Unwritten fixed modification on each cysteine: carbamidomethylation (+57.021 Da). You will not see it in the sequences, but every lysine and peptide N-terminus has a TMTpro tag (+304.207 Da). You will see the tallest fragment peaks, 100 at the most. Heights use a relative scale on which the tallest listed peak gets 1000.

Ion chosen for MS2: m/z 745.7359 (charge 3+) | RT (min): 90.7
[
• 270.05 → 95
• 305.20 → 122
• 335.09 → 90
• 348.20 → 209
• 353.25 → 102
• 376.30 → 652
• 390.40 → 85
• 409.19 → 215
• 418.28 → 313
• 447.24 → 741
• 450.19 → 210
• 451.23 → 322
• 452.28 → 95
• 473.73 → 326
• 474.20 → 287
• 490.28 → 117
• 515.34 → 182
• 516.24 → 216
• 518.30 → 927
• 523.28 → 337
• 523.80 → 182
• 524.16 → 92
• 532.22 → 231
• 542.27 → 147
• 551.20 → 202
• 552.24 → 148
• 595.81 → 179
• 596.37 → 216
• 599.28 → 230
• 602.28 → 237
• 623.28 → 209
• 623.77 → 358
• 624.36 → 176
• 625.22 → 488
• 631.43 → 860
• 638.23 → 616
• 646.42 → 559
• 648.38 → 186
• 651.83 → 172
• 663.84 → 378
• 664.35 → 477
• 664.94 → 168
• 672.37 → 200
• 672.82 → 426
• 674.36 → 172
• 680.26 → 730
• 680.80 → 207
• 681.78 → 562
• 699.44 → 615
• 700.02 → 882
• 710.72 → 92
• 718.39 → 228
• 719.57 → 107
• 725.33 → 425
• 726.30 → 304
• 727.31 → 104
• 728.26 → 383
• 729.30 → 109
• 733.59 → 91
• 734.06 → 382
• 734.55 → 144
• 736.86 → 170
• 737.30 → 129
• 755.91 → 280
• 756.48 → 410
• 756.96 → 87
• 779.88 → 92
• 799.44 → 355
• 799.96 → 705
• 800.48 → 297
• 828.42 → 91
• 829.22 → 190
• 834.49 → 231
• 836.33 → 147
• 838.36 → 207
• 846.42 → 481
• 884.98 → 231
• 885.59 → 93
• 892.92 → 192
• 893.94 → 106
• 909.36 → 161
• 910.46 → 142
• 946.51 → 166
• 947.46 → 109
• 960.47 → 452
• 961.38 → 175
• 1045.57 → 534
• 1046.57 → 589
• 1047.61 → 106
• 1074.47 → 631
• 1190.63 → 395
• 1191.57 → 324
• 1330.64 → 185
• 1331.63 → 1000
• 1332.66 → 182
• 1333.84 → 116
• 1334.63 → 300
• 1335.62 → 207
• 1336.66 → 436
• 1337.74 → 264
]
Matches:
1) GGVSLVEVPALAISSTDCR (high, 90%)
Mods: only the fixed ones | Formula: C89[13C]7H164N24[15N]2O32S | Monoisotopic mass: 2234.1901 Da | Precursor error: -1.9 ppm | Backbone bonds with an ion: 11 of 18 | Order not fixed by the main ion series: G1-V3, S4-L5, V6-E7, P9-L11, C18-R19
What each peak is:
ion	m/z
b3	518.30
b14(2+)	799.96
y5	638.23
b12(2+)	699.44
b8	1045.57
b11(2+)	664.35
y6	725.33
y11	1190.63
y11 13C	1191.57
b13(2+)	755.91
b5	718.39
y3	450.19
y7	838.36
y4	551.20
y11(2+)	595.81
b7	946.51
y8	909.36
a3	490.28
b7 13C	947.46
b5 13C	719.57
y2	335.09

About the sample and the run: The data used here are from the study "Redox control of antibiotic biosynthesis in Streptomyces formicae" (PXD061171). The material is from Streptomyces formicae. Recorded for this sample: material: whole-cell biomass; medium: SFM agar; time: 5 days growth. Enzymatic digestion was performed using trypsin. Fragmentation: CID; instrument: Orbitrap Eclipse. Expect fragment mass errors of up to 0.5 m/z.